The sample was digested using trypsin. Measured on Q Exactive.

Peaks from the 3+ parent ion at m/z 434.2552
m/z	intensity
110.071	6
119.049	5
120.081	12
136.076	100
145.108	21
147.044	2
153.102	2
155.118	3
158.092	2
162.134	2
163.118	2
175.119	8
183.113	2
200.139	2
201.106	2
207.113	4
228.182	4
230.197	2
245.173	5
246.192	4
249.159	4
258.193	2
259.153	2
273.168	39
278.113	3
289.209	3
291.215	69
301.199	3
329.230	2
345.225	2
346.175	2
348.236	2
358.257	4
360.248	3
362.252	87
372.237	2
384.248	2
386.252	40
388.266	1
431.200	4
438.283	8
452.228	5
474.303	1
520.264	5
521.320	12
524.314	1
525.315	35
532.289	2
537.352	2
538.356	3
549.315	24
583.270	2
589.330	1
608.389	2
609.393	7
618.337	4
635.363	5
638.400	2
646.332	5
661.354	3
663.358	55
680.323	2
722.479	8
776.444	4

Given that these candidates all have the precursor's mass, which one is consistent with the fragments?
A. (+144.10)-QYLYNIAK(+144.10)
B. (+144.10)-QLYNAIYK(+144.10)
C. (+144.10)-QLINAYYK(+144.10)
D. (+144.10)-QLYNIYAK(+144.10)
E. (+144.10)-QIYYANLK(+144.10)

It's D: (+144.10)-QLYNIYAK(+144.10).

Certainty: 99%
Peak identities:
291.22 y1
362.25 y2
525.32 y3
638.40 y4
273.17 b1
386.25 b2
549.32 b3
663.36 b4
776.44 b5
345.23 y2-NH3
532.29 b3-NH3
646.33 b4-NH3
245.17 a1
358.26 a2
521.32 a3
635.36 a4
278.11 internal YN
136.08 imm(Y)
145.11 whole tag